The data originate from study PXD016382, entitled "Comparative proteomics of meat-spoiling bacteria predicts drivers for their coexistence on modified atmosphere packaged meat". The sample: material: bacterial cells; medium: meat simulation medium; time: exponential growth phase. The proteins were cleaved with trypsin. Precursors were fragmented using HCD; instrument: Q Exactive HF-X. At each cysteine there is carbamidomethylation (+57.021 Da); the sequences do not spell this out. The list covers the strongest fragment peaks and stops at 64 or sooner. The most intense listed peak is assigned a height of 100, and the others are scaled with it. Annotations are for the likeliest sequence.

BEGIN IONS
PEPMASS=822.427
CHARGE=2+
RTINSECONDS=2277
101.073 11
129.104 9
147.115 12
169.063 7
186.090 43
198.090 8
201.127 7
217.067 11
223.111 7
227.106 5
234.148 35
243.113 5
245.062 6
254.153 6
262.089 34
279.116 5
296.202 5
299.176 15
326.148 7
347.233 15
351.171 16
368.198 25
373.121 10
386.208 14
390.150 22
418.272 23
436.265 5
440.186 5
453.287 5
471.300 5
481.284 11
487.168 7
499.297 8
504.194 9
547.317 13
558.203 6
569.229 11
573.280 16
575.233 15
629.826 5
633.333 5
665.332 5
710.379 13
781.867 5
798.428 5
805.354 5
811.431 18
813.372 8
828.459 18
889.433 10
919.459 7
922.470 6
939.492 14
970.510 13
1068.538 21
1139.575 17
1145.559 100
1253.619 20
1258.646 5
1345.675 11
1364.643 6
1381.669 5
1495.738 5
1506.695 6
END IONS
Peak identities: 147.115 [y1 +K], 633.333 [y6], 919.459 [y9 +SAQ], 1145.559 [y11 +PE], 573.280 [y11²⁺], 1258.646 [y12 +L], 629.826 [y12²⁺], 1345.675 [y13 +S], 186.090 [b2 +GQ], 299.176 [b3 +I], 386.208 [b4 +S], 499.297 [b5 +L], 129.104 [y1-H2O], 201.127 [y2-NH3], 169.063 [b2-NH3], 368.198 [b4-H2O], 481.284 [b5-H2O], 471.300 [a5], 101.073 [imm Q]
Best match: GQISLPESAQSEQAAK, probability 90%
PTMs: none | Chemical formula: C68H114N20O27 | Calculated mass: 1642.8162 Da | Cleavages seen: 7 of 15 | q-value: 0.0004 | Residues whose order the peaks leave open: G1-Q2, P6-E7, S8-Q10, S11-A15